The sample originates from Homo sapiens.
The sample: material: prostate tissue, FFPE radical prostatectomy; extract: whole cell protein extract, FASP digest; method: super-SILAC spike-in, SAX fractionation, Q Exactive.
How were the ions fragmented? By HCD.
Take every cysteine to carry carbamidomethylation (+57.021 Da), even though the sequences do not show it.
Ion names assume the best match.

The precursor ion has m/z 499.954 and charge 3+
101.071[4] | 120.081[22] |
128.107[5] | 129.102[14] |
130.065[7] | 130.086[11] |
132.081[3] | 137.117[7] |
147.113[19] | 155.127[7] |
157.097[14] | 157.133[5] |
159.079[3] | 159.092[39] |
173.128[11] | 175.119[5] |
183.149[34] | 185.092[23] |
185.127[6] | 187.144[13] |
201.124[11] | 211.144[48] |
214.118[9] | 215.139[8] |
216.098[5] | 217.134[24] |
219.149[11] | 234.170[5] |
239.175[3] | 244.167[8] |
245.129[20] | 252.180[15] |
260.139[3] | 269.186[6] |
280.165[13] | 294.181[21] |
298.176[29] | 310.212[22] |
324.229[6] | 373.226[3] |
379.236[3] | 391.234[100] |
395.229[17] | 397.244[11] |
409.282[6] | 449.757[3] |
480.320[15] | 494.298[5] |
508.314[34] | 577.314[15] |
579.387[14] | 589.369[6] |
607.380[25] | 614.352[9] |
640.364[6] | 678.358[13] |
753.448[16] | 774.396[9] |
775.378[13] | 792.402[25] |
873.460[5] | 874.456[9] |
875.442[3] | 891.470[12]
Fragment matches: immonium F (120.081), y1-H2O (129.102), y1-NH3 (130.086), y1 (147.113), a2 (157.097), immonium W (159.092), int(PL-CO) (183.149), b2 (185.092), int(PL) (211.144), int(VN) (214.118), int(NT) (216.098), int(PF-CO) (217.134), int(PF) (245.129), b3-H2O (280.165), y2 (294.181), b3 (298.176), int(PLV) (310.212), int(LPL) (324.229), y3-H2O (373.226), y3 (391.234), b4 (395.229), int(PLVV) (409.282), a5 (480.320), b5 (508.314), y4 (577.314), a6 (579.387), b6-H2O (589.369), b6 (607.380), y5 (678.358), y6-H2O (774.396), y6-NH3 (775.378), y6 (792.402), y7-H2O (873.460), y7 (891.470)
Possible identities:
1) SPLPLVVNTWPFK (confident, 99%)
Modified residues: none; Elemental formula: C74H112N16O17; Share of listed intensity explained: 76%; Bond coverage: 11 of 12; Protein's organism: Homo sapiens; Measured neutral mass: 1496.840 Da; Order not shown by the fragments: S1-P2